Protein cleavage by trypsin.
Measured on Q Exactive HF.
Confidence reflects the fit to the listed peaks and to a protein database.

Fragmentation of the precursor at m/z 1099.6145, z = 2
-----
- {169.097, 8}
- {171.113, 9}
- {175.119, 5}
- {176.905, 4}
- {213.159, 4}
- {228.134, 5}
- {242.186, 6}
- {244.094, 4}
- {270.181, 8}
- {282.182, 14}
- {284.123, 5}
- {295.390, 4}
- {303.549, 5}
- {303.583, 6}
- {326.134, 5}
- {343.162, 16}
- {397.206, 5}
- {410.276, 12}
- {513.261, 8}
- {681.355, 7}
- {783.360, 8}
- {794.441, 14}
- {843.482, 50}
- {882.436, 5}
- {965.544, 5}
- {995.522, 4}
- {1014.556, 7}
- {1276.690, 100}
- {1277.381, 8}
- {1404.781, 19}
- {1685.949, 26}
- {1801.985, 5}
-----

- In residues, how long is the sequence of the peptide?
  The peptide is 21 residues long.

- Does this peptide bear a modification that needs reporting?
  No.

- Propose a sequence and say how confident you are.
  AVVQDPALKPLALVYGEATSR
Confidence: high
Competing matches: none in contention

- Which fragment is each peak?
  int. PA at 169.097 | b2 at 171.113 | y1 at 175.119 | int. LV at 213.159 | int. VQ at 228.134 | a3 at 242.186 | int. QD at 244.094 | b3 at 270.181 | int. PAL at 282.182 | int. DPA at 284.123 | int. VQD at 343.162 | int. DPAL at 397.206 | int. PALK at 410.276 | b5 at 513.261 | b7 at 681.355 | y7 at 783.360 | b8 at 794.441 | y16++ at 843.482 | y8 at 882.436 | y9 at 995.522 | y19++ at 1014.556 | y12 at 1276.690 | y13 at 1404.781 | y16 at 1685.949

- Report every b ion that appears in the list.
  b2, b3, b5, b7 and b8.